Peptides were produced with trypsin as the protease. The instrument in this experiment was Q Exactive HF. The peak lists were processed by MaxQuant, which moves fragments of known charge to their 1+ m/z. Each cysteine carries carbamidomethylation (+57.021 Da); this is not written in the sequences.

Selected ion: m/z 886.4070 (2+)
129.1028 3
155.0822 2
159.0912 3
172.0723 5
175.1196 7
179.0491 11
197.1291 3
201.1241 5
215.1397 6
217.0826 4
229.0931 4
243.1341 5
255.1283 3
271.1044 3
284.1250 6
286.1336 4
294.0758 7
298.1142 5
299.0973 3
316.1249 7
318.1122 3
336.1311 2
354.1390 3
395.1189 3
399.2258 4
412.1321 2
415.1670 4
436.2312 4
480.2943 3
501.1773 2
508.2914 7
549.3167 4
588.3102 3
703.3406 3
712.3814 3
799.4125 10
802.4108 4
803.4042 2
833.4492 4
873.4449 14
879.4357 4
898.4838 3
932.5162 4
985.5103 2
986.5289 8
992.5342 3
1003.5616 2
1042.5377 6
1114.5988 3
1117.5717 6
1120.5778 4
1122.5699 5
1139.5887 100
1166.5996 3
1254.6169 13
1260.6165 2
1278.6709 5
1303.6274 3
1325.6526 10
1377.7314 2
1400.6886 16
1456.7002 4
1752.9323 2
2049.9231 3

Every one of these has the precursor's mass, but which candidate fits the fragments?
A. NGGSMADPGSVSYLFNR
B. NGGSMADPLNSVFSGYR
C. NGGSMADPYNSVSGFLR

(A)
The counts of b and y ions that match are 15 for A, 9 for B and 9 for C.

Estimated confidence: 0.99
Identified fragments:
155.0822 int. PG
172.0723 b2
175.1196 y1
229.0931 b3
284.1250 int. ADP
298.1142 b4-18
299.0973 b4-17
316.1249 b4
318.1122 int. MAD
415.1670 int. MADP
436.2312 y3
501.1773 b6-17
549.3167 y4
712.3814 y5
799.4125 y6
898.4838 y7
985.5103 y8
1042.5377 y9
1122.5699 y10-17
1139.5887 y10
1254.6169 y11
1325.6526 y12
1456.7002 y13